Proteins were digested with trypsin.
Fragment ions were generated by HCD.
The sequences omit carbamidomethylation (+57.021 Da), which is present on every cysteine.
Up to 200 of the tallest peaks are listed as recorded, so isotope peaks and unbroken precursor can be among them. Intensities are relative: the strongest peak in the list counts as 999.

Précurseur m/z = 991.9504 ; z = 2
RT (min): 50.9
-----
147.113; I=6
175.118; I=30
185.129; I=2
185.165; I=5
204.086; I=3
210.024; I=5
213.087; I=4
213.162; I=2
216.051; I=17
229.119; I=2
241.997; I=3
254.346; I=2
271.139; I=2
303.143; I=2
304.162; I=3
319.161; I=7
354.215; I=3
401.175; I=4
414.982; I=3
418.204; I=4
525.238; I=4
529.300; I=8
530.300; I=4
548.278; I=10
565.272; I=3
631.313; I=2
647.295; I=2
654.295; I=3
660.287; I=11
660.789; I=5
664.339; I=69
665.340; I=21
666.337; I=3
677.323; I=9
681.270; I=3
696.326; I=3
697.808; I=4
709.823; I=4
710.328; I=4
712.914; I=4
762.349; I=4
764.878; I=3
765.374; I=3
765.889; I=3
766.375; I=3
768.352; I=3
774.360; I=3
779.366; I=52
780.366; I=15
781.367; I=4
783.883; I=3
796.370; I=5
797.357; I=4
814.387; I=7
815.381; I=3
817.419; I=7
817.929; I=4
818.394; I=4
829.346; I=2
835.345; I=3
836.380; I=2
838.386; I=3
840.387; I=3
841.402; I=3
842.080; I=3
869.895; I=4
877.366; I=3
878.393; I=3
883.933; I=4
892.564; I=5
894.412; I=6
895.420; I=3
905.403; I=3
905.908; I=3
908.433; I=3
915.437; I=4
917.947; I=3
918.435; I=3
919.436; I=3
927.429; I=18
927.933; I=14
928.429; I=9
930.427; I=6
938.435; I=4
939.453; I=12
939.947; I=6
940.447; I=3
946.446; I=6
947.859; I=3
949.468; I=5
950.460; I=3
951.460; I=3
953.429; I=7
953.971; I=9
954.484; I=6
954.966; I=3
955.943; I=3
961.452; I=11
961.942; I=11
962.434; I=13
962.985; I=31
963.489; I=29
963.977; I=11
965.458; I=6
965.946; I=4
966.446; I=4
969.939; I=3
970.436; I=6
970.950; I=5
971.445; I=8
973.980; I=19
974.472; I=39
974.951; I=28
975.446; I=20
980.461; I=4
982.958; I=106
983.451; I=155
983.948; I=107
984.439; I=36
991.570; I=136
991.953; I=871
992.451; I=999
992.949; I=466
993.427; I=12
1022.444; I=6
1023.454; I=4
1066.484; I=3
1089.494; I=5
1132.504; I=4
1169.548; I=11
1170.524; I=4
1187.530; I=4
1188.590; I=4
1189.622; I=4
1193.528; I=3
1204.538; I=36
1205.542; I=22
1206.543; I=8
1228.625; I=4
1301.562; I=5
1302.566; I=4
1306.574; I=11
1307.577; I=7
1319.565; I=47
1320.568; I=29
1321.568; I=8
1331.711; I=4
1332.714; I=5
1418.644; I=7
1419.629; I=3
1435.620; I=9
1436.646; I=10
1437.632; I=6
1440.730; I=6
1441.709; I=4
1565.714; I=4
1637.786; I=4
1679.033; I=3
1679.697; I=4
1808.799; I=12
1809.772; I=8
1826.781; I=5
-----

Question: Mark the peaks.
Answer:
  175.118 y1
  304.162 y2
  418.204 y3
  565.272 y4
  664.339 y5
  779.366 y6
  894.412 y7
  1022.444 y8
  1306.574 y10
  1435.620 y11
  796.370 y12++
  927.429 y14++
  229.119 b2
  548.278 b4
  677.323 b5
  814.387 b6
  961.452 b7
  1089.494 b8
  1204.538 b9
  1319.565 b10
  660.287 b10++
  1418.644 b11
  709.823 b11++
  1565.714 b12
  840.387 b13++
  1808.799 b14
  401.175 y3-NH3
  762.349 y6-NH3
  877.366 y7-NH3
  918.435 y14-H2O++
  797.357 b6-NH3
  1187.530 b9-NH3
  1301.562 b10-H2O
  774.360 b12-H2O++
  982.958 prec-H2O++
  983.451 prec-NH3++
  991.953 prec++
  660.789 b10++ M+1
  665.340 y5 M+1
  710.328 b11++ M+1
  780.366 y6 M+1
  781.367 y6 M+2
  895.420 y7 M+1
  927.933 y14++ M+1
  928.429 y14++ M+2
  983.948 prec-NH3++ M+1
  992.451 prec++ M+1
  992.949 prec++ M+2
  1023.454 y8 M+1
  1205.542 b9 M+1
  1206.543 b9 M+2
  1302.566 b10-H2O M+1
  1307.577 y10 M+1
  1320.568 b10 M+1
  1321.568 b10 M+2

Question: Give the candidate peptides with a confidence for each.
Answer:
#1 EVYREHFQDDVFNER | 99%